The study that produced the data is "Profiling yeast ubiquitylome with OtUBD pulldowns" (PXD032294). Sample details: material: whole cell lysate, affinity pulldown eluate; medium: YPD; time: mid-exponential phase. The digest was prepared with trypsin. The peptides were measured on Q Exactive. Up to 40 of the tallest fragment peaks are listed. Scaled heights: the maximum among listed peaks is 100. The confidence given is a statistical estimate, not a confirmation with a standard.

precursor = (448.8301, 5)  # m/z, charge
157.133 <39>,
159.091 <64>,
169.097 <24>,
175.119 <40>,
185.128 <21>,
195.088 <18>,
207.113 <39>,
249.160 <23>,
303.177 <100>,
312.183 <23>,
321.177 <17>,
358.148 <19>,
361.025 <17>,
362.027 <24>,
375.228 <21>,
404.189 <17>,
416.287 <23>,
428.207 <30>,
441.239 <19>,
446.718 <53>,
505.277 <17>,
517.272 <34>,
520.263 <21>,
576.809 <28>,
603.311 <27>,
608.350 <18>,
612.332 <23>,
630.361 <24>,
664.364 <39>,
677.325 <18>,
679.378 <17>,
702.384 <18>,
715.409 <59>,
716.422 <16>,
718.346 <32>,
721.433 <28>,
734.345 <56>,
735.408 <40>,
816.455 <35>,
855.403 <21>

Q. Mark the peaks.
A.
175.119  y1
303.177  y2
718.346  y6
855.403  y7
428.207  y7²⁺
520.263  y9²⁺
576.809  y10²⁺
612.332  y11²⁺
677.325  b5
734.345  b6
249.160  a2
157.133  int AL-CO
169.097  int PA
185.128  int AL
195.088  int HG
159.091  imm W

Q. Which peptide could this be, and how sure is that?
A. YLREDGWPALAIHGDKDQR
Assignment confidence: very strong
Alternative assignments: none in contention

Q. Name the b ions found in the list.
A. b5 and b6.

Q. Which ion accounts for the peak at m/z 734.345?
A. The ion at m/z 734.345 is b6, corresponding to the first 6 residues (YLREDG), charge 1+.

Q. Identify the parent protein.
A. ATP-dependent RNA helicase DBP2 (DBP2, P24783), residues 379 to 397.

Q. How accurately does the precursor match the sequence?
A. m/z calculated: 448.8300. Resulting error: +0.3 ppm.